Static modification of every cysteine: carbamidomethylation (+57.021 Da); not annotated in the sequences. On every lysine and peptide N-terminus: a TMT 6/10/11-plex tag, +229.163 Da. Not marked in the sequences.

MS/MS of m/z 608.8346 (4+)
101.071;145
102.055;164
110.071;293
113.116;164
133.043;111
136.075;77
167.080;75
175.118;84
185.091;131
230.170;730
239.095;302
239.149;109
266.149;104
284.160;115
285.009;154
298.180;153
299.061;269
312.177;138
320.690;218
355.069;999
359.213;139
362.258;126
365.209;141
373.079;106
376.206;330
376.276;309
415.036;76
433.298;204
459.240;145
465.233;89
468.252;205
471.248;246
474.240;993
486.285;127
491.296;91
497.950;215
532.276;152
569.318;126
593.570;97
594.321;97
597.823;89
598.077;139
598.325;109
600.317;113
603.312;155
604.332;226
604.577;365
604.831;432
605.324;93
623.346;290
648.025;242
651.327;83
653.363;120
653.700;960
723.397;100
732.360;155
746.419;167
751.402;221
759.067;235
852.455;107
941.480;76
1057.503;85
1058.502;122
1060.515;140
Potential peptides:
1. EDVRPDTPRDECKK	0.90
Mods: only the fixed ones; Molecular formula: C94[13C]12H177N26[15N]3O33S; Mass error: -0.2 ppm; Share of listed intensity explained: 41%; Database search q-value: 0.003; Precursor neutral mass: 2431.309 Da
Assigned peaks: immonium E (102.06) | immonium C(cam) (133.04) | cleaved tag (230.17) | b1 (359.21) | b4^2+ (365.21) | y1 (376.28) | b6^2+ (471.25) | b2 (474.24) | y8^3+ (497.95) | y5^2+ (569.32) | parent-18^4+ (604.33) | parent-17^4+ (604.58) | parent-17^4+ isotope (604.83) | y12^3+ (653.70) | y8^2+ (746.42) | y10^2+ (852.46) | b6 (941.48)

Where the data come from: Sample species: Canis lupus familiaris. Recorded for this sample: material: cerebrospinal fluid. Protease for the digest: trypsin. The measurements were made on Q Exactive Plus.